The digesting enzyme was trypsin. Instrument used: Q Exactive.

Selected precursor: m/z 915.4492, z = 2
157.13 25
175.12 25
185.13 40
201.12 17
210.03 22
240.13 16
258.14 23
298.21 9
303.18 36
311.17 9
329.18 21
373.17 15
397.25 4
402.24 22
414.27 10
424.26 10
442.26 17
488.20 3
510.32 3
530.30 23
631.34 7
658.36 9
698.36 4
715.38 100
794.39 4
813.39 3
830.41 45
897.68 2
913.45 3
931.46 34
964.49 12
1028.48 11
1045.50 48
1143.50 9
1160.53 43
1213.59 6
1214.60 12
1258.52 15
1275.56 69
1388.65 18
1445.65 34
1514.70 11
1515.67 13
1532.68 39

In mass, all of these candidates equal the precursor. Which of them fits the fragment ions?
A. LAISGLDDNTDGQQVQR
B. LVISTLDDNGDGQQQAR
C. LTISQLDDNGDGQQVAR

Option: A; peptide: LAISGLDDNTDGQQVQR. Matches among the b and y ions: 17 for A, 1 for B and 3 for C.

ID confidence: very strong
Fragment annotation: 157.13 (a2), 175.12 (y1), 185.13 (b2), 201.12 (IS internal), 240.13 (ISG-H2O internal), 258.14 (ISG internal), 298.21 (b3), 303.18 (y2), 329.18 (AISG internal), 373.17 (SGLD internal), 402.24 (y3), 414.27 (a5), 424.26 (b5-H2O), 442.26 (b5), 530.30 (y4), 658.36 (y5), 698.36 (y6-NH3), 715.38 (y6), 813.39 (y7-NH3), 830.41 (y7), 913.45 (y8-H2O), 931.46 (y8), 1028.48 (y9-NH3), 1045.50 (y9), 1143.50 (y10-NH3), 1160.53 (y10), 1258.52 (y11-NH3), 1275.56 (y11), 1388.65 (y12), 1445.65 (y13), 1515.67 (y14-NH3), 1532.68 (y14)